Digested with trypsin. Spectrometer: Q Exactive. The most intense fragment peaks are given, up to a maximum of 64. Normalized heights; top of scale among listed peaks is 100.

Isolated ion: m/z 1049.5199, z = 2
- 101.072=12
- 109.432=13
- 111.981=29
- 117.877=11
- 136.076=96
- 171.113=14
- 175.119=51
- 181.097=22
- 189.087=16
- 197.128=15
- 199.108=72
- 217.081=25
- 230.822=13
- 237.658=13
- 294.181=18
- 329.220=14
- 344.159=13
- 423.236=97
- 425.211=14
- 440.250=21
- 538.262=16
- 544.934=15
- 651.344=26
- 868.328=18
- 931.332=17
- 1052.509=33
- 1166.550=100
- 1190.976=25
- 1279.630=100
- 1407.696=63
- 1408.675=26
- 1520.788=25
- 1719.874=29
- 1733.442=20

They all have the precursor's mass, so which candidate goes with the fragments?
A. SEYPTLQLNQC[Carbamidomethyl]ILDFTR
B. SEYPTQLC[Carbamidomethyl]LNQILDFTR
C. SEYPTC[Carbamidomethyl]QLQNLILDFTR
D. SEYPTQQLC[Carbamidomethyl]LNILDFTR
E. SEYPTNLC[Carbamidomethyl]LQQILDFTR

Best fit: A
b and y ion matches: 10 for A, 7 for B, 6 for C, 6 for D and 6 for E.

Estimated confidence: 99%
Fragment assignments:
ion	m/z
y9	1166.550
y10	1279.630
y3	423.236
Y immonium	136.076
internal PT	199.108
y11	1407.696
y1	175.119
y8	1052.509
y5	651.344
b2	217.081
y12	1520.788
internal PT-H2O	181.097
internal PTLQ	440.250
y4	538.262
a2	189.087
internal PT-CO	171.113
Q immonium	101.072